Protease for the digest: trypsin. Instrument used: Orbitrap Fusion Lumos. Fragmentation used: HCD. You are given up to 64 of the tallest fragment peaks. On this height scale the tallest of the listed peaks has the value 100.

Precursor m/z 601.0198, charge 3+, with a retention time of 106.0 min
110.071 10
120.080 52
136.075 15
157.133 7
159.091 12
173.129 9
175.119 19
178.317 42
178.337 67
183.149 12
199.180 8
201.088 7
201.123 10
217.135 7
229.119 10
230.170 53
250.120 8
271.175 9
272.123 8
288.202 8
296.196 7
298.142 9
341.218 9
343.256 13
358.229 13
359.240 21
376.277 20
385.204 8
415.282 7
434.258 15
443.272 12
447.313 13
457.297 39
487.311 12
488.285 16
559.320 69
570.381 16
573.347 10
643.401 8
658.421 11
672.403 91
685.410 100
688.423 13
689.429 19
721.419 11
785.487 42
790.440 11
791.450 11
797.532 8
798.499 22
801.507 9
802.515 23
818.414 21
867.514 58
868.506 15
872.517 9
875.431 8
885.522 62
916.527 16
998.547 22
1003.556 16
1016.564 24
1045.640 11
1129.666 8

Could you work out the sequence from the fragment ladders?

Neutral precursor mass: 1800.038 Da, from m/z 601.0198 at charge 3+.

y series read C-terminus first; origin at water plus a proton (19.018):
y1 175.119: +156.101 = R
y2 288.202: +113.083 = L/I
y3 359.240: +71.038 = A
y4 488.285: +129.045 = E
y5 559.320: +71.035 = A
y6 672.403: +113.083 = L/I
y7 785.487: +113.084 = L/I
y8 916.527: +131.040 = M
y9 1003.556: +87.029 = S
Subtract the last y ion from the whole peptide (MH+): 797.49 = a gap of unknown composition

b-ion ladder, read starting at the N-terminus, from a single proton (1.007):
b1 358.229: +357.222 = Q with the terminal +229.16
b2 457.297: +99.068 = V
b3 570.381: +113.084 = L/I
b4 685.410: +115.029 = D
b5 798.499: +113.089 = L/I
b6 885.522: +87.023 = S
b7 1016.564: +131.042 = M

For the matched peptide, [TMT6plex]-QVIDISMILAEAIR, the calculated mass is 1800.038 Da. The masses do not tell L from I, so that choice is not read from the ladders.

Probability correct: 99%
Peak identities:
int(IS-CO): 173.129
y1: 175.119
int(AE): 201.088
int(IS): 201.123
int(ID): 229.119
whole tag: 230.170
y2-NH3: 271.175
int(AEA): 272.123
y2: 288.202
b1: 358.229
y3: 359.240
b2: 457.297
y4: 488.285
y5: 559.320
b3: 570.381
y6: 672.403
b4: 685.410
y7: 785.487
b5: 798.499
b6-H2O: 867.514
b6-NH3: 868.506
b6: 885.522
y8: 916.527
b7-H2O: 998.547
y9: 1003.556
b7: 1016.564